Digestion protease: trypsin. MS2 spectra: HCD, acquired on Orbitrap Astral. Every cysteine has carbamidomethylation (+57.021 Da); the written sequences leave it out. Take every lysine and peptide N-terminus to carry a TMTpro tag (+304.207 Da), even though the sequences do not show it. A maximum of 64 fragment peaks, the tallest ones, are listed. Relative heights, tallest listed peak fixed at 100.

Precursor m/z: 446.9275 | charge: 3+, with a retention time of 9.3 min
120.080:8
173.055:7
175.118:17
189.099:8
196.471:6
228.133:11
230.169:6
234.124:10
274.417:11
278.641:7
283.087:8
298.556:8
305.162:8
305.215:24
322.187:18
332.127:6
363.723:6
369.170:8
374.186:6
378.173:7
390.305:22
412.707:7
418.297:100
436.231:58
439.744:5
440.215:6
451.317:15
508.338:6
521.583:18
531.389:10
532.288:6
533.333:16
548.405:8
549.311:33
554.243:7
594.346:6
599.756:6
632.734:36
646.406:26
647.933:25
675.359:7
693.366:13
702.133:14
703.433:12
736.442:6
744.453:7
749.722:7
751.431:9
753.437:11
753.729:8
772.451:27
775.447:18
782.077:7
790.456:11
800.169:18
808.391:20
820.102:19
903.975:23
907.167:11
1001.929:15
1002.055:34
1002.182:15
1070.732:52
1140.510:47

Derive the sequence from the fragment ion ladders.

Neutral mass 1337.761 Da (precursor m/z 446.9275, 3+).

The y ladder begins at 19.018 (water plus a proton) and is read from the C-terminus:
y1 175.118: +156.100 = R
y2 322.187: +147.069 = F
y3 436.231: +114.044 = N
y4 549.311: +113.080 = L/I
y6 693.366: +144.055 = a gap, perhaps G + S
y7 808.391: +115.025 = D
How far from the last y ion to MH+? 530.38 = perhaps L/I + L/I, after taking off the terminal +304.21

b series (read from the N-terminus; start 1.007, a proton):
b1 418.297: +417.290 = L/I with the terminal +304.21
b3 646.406: +228.109 = a gap, perhaps D + L/I, or E + V, or M + P
b4 703.433: +57.027 = G
b5 790.456: +87.023 = S

The complement of y 808.391 lies 113.09 from b 418.297: L/I

The matched sequence, LLDGSINFR, has a theoretical mass of 1337.763 Da. The steps do not tell L from I, so the letters chosen there are not shown by the ladders.

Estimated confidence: firm, 99%
Labelled peaks:
ion	m/z
imm F	120.08
y1	175.12
y2-NH3	305.16
cleaved tag	305.22
y2	322.19
a1	390.31
b1	418.30
y3	436.23
y4-NH3	532.29
y4	549.31
b3	646.41
y6-H2O	675.36
y6	693.37
b4	703.43
b5-H2O	772.45
b5	790.46
y7	808.39